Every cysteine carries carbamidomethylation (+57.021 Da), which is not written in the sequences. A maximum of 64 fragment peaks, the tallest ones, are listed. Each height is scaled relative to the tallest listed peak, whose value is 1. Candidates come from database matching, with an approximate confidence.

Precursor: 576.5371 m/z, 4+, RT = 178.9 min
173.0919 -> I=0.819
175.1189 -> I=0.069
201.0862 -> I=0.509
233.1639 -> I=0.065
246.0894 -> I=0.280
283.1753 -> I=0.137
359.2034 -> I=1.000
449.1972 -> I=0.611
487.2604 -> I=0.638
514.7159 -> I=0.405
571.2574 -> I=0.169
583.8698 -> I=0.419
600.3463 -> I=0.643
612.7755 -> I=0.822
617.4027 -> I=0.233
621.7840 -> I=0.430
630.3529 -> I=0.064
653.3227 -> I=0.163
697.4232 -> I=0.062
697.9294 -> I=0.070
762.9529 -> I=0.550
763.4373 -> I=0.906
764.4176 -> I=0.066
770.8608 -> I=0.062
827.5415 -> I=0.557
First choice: MREHDIDMLTLGQYLQPSR
Match confidence: 0.99
Calculated monoisotopic mass: 2302.1198 Da; Error: -0.2 ppm; Cleavages seen: 9 of 18; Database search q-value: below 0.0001; Taxon: Pseudomonas putida; Observed mass: 2302.119 Da; Residues whose order the peaks leave open: M1-D7, L11-Q13, P17-S18
Identified fragments:
y1 175.1189
y3 359.2034
y4 487.2604
y5 600.3463
b7²⁺ 449.1972
b8²⁺ 514.7159
b9²⁺ 571.2574
b10²⁺ 621.7840
b13²⁺ 770.8608
b10-H2O²⁺ 612.7755

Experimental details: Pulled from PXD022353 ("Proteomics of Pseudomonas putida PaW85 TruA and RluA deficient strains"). The sample was obtained from Pseudomonas putida KT2440. Recorded for this sample: strain: PaW85 (KT2440 isogenic); material: whole cells; genotype: rluA deletion; medium: M9 glucose + casamino acids; time: mid-log phase. Protein digestion was performed with trypsin. Measurements were performed with LTQ Orbitrap XL as the instrument.